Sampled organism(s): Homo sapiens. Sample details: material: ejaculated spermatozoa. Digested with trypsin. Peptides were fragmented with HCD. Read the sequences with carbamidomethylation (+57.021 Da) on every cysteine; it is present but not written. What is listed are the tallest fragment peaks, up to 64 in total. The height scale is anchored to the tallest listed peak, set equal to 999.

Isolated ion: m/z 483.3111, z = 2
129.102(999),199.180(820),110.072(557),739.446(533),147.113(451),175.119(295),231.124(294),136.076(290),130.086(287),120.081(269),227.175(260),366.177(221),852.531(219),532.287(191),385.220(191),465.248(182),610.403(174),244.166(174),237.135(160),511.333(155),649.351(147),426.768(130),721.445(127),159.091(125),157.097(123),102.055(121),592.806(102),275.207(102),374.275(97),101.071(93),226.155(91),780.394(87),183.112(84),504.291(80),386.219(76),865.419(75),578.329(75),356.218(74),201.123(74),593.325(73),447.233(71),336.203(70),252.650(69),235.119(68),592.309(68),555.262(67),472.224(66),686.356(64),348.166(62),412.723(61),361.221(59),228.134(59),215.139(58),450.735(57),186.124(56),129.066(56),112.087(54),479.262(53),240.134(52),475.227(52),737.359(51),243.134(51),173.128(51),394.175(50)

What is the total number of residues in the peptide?
8 residues long.

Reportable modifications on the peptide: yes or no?
None to report.

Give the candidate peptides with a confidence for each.
LLEVHVKK
Assignment confidence: 0.99

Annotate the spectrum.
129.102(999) y_1-H2O,199.180(820) a_2,110.072(557) imm. H,739.446(533) y_6,147.113(451) y_1,175.119(295) unassigned,231.124(294) unassigned,136.076(290) unassigned,130.086(287) y_1-NH3,120.081(269) unassigned,227.175(260) b_2,366.177(221) internal EVH,852.531(219) y_7,532.287(191) unassigned,385.220(191) unassigned,465.248(182) internal EVHV,610.403(174) y_5,244.166(174) unassigned,237.135(160) internal VH,511.333(155) y_4,649.351(147) unassigned,426.768(130) y_7²⁺,721.445(127) unassigned,159.091(125) unassigned,157.097(123) unassigned,102.055(121) imm. E,592.806(102) unassigned,275.207(102) y_2,374.275(97) y_3,101.071(93) unassigned,226.155(91) unassigned,780.394(87) unassigned,183.112(84) unassigned,504.291(80) unassigned,386.219(76) unassigned,865.419(75) unassigned,578.329(75) unassigned,356.218(74) b_3,201.123(74) unassigned,593.325(73) unassigned,447.233(71) unassigned,336.203(70) internal VHV,252.650(69) unassigned,235.119(68) unassigned,592.309(68) unassigned,555.262(67) unassigned,472.224(66) unassigned,686.356(64) unassigned,348.166(62) internal EVH-H2O,412.723(61) unassigned,361.221(59) y_6-H2O²⁺,228.134(59) unassigned,215.139(58) internal LE-CO,450.735(57) unassigned,186.124(56) unassigned,129.066(56) unassigned,112.087(54) unassigned,479.262(53) internal LEVH,240.134(52) unassigned,475.227(52) unassigned,737.359(51) unassigned,243.134(51) internal LE,173.128(51) unassigned,394.175(50) unassigned